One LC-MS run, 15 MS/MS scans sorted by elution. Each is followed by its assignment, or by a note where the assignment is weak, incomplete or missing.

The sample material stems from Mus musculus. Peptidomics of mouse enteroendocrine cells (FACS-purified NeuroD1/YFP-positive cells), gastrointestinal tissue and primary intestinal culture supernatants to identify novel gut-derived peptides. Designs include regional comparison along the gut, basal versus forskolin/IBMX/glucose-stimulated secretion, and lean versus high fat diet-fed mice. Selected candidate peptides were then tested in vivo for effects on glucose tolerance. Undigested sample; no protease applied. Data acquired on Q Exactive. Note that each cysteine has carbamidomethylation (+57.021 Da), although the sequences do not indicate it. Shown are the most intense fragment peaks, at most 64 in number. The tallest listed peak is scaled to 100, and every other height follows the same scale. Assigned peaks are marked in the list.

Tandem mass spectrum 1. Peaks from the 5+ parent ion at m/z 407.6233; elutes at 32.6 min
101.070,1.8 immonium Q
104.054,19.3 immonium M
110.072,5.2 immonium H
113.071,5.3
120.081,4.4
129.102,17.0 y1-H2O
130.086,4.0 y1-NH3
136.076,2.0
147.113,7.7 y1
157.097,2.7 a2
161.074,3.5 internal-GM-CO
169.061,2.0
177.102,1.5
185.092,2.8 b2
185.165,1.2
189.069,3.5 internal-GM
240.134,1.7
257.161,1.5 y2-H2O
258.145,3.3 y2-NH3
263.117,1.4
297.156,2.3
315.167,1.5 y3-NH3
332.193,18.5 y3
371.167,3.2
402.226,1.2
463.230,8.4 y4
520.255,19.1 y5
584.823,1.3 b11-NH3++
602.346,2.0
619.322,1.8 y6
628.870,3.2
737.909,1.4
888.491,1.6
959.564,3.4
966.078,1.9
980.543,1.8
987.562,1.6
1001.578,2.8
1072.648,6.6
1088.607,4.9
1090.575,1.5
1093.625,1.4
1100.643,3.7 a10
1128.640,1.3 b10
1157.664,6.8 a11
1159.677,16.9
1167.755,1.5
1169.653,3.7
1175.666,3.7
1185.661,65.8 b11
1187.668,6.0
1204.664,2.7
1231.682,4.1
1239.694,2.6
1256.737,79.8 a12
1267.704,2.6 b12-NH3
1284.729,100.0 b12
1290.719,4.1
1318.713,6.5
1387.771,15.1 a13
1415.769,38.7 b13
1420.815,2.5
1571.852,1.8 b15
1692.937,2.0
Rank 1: PSIVGRPRHQGVMVGMGQK 98%
Mods: none; Cleavages seen: 9 of 18

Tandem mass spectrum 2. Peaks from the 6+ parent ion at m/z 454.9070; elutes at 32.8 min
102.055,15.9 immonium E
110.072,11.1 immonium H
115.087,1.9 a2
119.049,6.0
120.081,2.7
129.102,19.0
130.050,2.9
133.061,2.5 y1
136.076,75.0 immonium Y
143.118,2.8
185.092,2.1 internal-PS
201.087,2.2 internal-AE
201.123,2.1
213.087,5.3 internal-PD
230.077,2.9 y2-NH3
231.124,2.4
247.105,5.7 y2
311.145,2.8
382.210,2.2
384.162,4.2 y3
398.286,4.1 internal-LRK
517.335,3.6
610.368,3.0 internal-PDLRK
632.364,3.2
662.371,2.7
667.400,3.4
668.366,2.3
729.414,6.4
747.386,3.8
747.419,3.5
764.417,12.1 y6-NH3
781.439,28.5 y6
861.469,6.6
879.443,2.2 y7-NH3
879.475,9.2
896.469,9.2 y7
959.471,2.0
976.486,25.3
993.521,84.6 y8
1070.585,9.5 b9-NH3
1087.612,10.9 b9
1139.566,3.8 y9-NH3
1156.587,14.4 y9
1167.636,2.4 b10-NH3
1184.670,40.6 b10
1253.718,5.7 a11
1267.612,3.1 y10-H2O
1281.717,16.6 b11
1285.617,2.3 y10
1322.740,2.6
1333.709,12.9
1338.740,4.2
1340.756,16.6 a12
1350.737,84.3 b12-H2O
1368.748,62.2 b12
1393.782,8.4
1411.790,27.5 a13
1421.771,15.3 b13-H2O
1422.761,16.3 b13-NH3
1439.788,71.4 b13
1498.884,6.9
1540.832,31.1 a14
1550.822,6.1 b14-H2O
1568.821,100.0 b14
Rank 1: AAAERRRLYPPSAEYPDLRKHNN 99%
Mods: none; Cleavages seen: 12 of 22; Source protein: Creatine kinase U-type, mitochondrial (Ckmt1, P30275)

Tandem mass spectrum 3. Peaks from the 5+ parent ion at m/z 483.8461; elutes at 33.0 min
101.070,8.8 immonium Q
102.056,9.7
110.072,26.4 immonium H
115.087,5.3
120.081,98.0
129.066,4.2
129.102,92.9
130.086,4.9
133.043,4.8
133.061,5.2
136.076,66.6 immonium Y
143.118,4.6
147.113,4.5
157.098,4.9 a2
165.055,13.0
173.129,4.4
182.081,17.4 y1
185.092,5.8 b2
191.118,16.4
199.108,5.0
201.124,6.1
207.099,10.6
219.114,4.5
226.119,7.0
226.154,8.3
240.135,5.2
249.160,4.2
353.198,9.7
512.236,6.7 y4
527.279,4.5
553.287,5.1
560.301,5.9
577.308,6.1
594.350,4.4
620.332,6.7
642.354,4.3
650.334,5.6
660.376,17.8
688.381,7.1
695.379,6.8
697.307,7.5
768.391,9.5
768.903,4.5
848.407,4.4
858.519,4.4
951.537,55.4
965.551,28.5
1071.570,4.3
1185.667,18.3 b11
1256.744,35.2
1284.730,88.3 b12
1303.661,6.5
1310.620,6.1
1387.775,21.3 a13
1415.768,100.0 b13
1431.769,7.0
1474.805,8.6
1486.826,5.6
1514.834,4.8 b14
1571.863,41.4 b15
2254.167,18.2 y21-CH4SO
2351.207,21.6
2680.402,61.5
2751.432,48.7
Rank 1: PSIVGRPRHQGVMVGM(ox)GQKDSY 75% or PSIVGRPRHQGVM(ox)VGMGQKDSY 10%
Too few site-determining ions to place the modification firmly.

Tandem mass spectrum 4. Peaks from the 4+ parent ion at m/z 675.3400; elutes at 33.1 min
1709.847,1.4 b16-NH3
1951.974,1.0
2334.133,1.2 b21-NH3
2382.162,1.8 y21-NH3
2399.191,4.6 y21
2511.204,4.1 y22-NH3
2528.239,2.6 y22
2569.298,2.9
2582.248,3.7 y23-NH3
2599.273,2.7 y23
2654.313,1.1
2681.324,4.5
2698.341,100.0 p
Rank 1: VAEGLATRREGMRANNPEQNRLSE 60%

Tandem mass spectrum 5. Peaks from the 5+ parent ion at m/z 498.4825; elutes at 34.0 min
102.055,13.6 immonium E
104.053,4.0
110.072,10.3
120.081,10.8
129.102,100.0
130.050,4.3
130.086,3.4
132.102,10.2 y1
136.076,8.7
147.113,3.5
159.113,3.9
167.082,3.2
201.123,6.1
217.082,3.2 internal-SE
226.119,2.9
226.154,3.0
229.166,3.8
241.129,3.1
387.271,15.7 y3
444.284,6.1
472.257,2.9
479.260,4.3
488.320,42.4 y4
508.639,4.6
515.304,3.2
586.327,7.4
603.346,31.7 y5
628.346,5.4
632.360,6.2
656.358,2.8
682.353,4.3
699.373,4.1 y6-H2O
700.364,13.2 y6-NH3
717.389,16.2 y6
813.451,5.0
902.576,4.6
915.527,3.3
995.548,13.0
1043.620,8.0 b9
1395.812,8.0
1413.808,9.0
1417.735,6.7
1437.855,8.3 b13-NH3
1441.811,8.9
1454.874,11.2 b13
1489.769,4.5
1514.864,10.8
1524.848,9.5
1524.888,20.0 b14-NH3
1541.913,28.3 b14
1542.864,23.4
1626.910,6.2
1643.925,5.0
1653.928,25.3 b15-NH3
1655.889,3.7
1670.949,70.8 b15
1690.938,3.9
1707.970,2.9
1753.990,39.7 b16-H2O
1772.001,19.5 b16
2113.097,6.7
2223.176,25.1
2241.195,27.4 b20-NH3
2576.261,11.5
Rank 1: KTTTRKIVDGRVVSETNDTRVL 90%
Mods: none; Cleavages seen: 9 of 21; Source protein: Keratin, type I cytoskeletal 18 (Krt18, P05784)

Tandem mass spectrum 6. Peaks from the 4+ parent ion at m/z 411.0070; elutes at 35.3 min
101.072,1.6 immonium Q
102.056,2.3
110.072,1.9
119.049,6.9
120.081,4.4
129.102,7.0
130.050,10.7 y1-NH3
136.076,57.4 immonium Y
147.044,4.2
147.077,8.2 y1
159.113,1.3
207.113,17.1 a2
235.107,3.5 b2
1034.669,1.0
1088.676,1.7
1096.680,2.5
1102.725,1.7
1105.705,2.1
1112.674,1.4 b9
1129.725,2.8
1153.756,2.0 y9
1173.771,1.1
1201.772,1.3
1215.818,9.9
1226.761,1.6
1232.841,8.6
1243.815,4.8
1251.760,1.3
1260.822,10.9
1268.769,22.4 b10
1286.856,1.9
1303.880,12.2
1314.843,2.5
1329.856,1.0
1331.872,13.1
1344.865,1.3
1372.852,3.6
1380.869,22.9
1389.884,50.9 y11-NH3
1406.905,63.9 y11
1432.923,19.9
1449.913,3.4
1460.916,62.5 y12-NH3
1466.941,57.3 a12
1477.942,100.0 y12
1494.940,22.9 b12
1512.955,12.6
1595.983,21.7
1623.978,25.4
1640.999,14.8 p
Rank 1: YAPRLRINKRILQ 90%
Mods: none; Cleavages seen: 6 of 12; Source protein: Ezrin (Ezr, P26040)

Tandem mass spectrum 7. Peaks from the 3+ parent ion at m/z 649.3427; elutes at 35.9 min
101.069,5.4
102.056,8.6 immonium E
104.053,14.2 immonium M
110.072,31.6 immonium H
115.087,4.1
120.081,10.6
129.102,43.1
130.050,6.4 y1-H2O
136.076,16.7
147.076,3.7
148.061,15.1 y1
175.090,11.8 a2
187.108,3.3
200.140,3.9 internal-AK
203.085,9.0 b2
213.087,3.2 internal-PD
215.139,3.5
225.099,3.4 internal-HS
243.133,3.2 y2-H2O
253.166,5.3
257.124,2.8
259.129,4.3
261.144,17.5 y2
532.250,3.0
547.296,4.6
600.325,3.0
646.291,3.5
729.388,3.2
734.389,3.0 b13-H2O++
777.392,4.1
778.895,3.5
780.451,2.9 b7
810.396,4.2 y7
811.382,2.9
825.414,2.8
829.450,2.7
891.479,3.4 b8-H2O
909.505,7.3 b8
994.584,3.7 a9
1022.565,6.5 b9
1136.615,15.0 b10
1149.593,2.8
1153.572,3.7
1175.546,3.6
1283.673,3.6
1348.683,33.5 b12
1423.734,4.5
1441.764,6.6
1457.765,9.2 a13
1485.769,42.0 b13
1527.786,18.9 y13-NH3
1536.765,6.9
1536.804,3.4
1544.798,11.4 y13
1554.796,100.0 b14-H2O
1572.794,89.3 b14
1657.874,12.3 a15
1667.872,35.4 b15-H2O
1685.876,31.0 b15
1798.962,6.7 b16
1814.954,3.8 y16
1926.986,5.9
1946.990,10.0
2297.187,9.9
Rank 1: MAAKKHLEINPDHSIIE 99%
Mods: none; Cleavages seen: 12 of 16; Source protein: Heat shock protein HSP 90-alpha (Hsp90aa1, P07901)

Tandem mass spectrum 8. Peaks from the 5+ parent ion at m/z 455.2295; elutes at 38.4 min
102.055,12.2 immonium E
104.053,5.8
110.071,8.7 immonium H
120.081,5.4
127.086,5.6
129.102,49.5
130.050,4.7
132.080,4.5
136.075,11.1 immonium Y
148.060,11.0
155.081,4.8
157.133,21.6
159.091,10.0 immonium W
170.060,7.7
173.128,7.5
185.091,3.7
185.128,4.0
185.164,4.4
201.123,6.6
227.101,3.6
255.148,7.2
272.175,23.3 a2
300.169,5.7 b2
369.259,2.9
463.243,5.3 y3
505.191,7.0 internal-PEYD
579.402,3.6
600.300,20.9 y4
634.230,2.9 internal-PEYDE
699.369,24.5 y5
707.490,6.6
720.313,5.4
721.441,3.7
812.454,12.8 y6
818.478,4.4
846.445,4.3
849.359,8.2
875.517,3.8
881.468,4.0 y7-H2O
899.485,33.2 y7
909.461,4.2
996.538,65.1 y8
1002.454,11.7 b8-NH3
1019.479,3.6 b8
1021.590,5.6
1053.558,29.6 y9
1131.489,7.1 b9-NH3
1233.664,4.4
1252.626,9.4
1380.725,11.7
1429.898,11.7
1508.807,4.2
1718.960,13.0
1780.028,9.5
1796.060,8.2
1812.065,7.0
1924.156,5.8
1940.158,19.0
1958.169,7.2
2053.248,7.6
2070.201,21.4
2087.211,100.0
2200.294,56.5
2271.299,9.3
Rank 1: WISKPEYDEAGPSIVHRKC 99%
Mods: only the fixed ones; Cleavages seen: 9 of 18; Source protein: Actin, gamma-enteric smooth muscle (Actg2, P63268)

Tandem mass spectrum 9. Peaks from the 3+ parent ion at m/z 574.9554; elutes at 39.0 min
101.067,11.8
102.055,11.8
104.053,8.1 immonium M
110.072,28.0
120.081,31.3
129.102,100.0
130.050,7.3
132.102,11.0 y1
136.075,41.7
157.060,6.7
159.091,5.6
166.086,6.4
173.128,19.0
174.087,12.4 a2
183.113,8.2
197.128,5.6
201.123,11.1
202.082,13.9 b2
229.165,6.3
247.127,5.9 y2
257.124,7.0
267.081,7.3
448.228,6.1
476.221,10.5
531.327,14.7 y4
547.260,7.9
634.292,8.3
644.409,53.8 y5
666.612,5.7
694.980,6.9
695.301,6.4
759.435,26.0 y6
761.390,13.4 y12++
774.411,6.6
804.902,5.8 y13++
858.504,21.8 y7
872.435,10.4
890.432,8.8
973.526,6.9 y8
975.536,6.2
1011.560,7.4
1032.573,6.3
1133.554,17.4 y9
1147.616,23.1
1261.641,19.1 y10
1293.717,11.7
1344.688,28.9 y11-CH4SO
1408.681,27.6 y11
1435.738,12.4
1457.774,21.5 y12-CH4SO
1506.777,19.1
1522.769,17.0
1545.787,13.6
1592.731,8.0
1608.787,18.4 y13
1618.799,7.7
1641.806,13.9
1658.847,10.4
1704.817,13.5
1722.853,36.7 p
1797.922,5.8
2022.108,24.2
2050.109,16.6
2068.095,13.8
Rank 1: NSIM(ox)KCDVDIRKDL 99%
Mods: oxidation on M4; Cleavages seen: 12 of 13

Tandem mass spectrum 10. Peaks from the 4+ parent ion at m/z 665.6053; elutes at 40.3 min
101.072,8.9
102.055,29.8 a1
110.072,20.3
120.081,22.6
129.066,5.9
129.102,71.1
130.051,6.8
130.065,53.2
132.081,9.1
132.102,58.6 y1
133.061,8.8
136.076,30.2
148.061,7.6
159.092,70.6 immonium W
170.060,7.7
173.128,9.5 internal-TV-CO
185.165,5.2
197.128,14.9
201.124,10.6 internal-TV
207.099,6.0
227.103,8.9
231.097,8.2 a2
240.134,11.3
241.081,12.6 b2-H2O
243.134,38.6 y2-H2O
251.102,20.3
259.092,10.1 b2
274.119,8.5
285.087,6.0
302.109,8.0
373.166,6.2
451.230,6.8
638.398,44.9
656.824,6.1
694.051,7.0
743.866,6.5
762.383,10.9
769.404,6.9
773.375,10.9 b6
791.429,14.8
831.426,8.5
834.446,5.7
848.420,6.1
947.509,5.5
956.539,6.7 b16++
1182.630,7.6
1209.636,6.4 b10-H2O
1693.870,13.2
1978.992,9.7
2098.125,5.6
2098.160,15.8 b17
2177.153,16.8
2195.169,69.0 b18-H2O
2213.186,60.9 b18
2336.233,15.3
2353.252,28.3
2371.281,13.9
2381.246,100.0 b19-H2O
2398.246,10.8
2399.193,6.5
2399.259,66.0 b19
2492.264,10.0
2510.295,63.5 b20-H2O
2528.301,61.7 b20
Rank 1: EEEEKKPKTKKVEKTVWDWEL 90%
Mods: none; Cleavages seen: 7 of 20; Source protein: Endoplasmin (Hsp90b1, P08113)

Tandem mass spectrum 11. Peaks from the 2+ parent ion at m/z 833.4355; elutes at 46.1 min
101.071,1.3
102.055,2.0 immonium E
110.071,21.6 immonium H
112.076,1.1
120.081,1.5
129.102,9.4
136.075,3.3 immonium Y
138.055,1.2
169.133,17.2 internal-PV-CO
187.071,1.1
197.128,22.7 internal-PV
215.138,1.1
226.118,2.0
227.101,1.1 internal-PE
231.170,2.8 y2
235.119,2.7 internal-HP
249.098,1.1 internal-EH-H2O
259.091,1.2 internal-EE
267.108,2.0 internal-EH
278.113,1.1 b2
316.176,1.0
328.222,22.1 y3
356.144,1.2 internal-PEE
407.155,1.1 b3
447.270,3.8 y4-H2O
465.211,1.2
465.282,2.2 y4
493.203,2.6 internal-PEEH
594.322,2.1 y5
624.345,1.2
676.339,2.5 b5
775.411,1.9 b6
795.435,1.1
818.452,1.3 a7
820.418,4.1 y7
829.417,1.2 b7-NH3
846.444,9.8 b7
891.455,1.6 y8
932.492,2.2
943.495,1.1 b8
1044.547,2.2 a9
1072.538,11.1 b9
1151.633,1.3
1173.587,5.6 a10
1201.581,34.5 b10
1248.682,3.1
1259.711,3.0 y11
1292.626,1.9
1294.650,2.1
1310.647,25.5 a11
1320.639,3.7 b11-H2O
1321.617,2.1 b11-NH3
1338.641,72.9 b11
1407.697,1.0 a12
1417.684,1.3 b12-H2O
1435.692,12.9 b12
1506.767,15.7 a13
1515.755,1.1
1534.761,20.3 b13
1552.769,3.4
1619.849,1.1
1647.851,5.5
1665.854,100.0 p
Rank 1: YNELRVAPEEHPVL 99%
Mods: none; Cleavages seen: 11 of 13

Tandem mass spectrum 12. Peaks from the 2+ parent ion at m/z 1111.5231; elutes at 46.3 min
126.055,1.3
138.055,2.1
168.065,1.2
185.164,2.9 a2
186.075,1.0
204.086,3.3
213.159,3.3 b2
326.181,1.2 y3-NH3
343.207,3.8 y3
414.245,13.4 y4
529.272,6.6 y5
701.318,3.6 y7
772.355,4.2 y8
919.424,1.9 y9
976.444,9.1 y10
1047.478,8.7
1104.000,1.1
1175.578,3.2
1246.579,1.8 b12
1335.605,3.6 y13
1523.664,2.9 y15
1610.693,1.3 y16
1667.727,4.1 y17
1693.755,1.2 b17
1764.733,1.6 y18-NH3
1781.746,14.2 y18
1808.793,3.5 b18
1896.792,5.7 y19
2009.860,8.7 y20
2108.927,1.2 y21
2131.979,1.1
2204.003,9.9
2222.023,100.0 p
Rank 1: LVIDNGSGMCKAGFAGDDAPRA 99%
Mods: only the fixed ones; Cleavages seen: 15 of 21; Source protein: Actin, cytoplasmic 2 (Actg1, P63260)

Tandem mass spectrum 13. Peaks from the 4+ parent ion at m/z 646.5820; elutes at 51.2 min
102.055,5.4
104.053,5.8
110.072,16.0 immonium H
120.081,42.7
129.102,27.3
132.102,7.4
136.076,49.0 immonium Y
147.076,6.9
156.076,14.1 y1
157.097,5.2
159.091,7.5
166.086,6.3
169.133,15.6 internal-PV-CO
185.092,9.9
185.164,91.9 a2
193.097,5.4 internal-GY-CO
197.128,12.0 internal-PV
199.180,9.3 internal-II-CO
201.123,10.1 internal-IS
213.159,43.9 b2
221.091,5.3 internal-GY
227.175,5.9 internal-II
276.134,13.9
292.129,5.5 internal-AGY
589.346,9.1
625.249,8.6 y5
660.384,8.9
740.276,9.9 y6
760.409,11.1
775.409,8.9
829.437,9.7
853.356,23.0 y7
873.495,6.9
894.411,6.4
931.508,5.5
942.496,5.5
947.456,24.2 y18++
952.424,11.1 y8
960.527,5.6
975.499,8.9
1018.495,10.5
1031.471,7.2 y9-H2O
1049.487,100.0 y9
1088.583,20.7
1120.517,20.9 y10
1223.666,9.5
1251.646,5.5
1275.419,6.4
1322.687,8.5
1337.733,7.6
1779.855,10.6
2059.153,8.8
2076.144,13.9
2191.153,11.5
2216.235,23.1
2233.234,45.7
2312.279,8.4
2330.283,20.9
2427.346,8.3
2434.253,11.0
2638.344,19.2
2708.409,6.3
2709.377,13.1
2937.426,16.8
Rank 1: VIILNHPGQISAGYAPVLDCHTAH 90%
Mods: only the fixed ones; Cleavages seen: 9 of 23; Source protein: Elongation factor 1-alpha 1 (Eef1a1, P10126)

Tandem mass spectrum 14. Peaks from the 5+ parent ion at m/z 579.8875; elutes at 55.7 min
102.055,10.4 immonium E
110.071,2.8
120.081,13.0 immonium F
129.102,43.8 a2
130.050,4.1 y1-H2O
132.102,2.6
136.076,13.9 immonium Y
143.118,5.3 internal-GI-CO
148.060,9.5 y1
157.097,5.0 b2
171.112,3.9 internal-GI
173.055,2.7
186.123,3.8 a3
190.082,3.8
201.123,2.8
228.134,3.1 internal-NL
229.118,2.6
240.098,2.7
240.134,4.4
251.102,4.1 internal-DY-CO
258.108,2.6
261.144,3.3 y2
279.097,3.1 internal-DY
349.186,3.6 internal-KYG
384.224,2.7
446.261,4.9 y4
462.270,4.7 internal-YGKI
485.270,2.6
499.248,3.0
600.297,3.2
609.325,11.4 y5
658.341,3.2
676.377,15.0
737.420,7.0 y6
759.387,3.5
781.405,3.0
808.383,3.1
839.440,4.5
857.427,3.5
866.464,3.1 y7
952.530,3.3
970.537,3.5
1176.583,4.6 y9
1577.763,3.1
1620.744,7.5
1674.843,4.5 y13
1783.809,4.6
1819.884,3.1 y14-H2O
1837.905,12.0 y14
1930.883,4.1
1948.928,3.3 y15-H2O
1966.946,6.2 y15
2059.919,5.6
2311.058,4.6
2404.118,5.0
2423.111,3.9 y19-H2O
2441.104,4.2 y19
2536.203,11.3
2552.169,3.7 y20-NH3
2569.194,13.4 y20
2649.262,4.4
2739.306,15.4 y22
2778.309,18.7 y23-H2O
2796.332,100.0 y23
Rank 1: VGGIKEDTEEYNLRDYFEKYGKIE 99%
Mods: none; Cleavages seen: 14 of 23

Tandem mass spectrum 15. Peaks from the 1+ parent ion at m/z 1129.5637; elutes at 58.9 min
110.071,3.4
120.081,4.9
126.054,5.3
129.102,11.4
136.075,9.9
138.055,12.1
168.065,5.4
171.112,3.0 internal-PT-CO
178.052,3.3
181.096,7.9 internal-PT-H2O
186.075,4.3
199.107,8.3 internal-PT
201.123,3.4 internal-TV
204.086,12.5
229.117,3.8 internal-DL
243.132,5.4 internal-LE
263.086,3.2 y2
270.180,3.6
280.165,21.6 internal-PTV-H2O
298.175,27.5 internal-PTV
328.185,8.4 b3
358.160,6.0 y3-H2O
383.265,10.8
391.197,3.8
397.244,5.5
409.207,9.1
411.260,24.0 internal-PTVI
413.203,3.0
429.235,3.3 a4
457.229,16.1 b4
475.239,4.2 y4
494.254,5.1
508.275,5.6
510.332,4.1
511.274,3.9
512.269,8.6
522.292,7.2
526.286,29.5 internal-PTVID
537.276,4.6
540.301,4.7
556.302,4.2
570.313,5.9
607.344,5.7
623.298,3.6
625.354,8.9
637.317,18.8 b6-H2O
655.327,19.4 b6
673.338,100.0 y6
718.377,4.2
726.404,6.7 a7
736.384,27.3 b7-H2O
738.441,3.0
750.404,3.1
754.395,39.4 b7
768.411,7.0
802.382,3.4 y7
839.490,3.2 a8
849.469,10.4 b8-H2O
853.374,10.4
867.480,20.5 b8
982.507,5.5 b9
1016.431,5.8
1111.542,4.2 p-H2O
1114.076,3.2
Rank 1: VDLEPTVIDE 95%
Mods: none; Cleavages seen: 6 of 9